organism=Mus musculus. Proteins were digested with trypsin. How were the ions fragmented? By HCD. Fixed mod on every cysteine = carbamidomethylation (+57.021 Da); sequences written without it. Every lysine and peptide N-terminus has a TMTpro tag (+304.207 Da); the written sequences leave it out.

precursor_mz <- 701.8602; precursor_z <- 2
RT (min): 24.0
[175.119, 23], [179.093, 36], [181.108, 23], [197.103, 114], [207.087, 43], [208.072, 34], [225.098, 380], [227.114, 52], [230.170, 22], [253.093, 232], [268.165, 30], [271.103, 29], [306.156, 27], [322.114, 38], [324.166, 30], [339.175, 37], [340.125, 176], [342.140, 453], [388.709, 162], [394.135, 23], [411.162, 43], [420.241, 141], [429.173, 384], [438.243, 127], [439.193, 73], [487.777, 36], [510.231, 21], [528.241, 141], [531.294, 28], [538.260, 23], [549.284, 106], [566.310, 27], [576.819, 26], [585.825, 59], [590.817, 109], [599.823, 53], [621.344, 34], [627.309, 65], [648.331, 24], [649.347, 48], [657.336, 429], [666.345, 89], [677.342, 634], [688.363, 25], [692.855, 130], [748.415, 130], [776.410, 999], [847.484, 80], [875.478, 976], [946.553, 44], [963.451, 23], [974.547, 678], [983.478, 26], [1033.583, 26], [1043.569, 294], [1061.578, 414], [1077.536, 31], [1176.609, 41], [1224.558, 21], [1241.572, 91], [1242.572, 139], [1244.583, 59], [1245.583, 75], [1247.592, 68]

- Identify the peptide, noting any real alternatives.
    DEQVVVSHDA	0.99

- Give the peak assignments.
  m/z 342.140: y3
m/z 429.173: y4
m/z 528.241: y5
m/z 627.309: y6
m/z 983.478: y9
m/z 420.241: b1
m/z 549.284: b2
m/z 677.342: b3
m/z 776.410: b4
m/z 875.478: b5
m/z 974.547: b6
m/z 1061.578: b7
m/z 599.823: b8^2
m/z 657.336: b9^2
m/z 411.162: y4-H2O
m/z 510.231: y5-H2O
m/z 1043.569: b7-H2O
m/z 590.817: b8-H2O^2
m/z 648.331: b9-H2O^2
m/z 649.347: a3
m/z 748.415: a4
m/z 847.484: a5
m/z 946.553: a6
m/z 1033.583: a7
m/z 692.855: parent-H2O^2
m/z 197.103: SH-CO internal
m/z 207.087: SH-H2O internal
m/z 225.098: SH internal
m/z 253.093: HD internal
m/z 306.156: VSH-H2O internal
m/z 322.114: SHD-H2O internal
m/z 324.166: VSH internal
m/z 340.125: SHD internal
m/z 439.193: VSHD internal

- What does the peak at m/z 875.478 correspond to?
  m/z 875.478 corresponds to b5, i.e. the first 5 residues (DEQVV), charge 1+.

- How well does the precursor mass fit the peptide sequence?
  Expected m/z 701.8603; deviation -0.2 ppm.